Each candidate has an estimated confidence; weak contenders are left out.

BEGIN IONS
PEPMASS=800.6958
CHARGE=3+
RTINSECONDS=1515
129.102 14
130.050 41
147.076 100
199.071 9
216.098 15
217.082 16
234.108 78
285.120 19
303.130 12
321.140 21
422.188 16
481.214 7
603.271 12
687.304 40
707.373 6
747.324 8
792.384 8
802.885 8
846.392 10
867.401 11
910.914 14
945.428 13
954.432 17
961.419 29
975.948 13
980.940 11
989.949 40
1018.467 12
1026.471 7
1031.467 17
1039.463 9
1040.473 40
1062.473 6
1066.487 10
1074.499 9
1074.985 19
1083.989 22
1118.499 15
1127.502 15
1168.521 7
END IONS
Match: KSSQGDSGVDLSAESRESSATSSQ - 0.99
Modifications: none
Molecular formula: C92H154N30O45
Calculated mass: 2399.0684 Da
Matched intensity: 80%
Bonds covered: 14 of 23
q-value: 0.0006
Protein match: Protein PRRC2B (PRRC2B, Q5JSZ5)
Position in protein: 1665-1688
Species: Homo sapiens
Neutral mass: 2399.066 Da
Termini: one end was not made by the enzyme
Peak assignments:
130.05,y1-NH3+
147.08,y1+
216.10,y2-H2O+
217.08,y2-NH3+
234.11,y2+
303.13,y3-H2O+
321.14,y3+
422.19,y4+
481.21,b10++
603.27,b6+
747.32,b8+
802.89,b16++
846.39,b9+
867.40,b17++
910.91,b18++
945.43,b19-H2O++
954.43,b19++
961.42,b10+
980.94,b20-H2O++
989.95,b20++
1031.47,b21-H2O++
1039.46,y10+
1040.47,b21++
1074.50,b11+
1074.99,b22-H2O++
1083.99,b22++
1118.50,b23-H2O++
1127.50,b23++

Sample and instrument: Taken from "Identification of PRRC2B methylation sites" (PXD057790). This one is from Homo sapiens. Anti-HA immunoprecipitation from HEK 293T cells; S-trap digestion with chymotrypsin, reduction and alkylation, Oasis HLB cleanup; nanoAcquity nanoLC on Q Exactive Plus, DDA Top10; Proteome Discoverer search for arginine methylation. The sample: strain: HEK 293T; extract: chymotrypsin digest. Proteins were cut into peptides with chymotrypsin. Peptides were fragmented with HCD.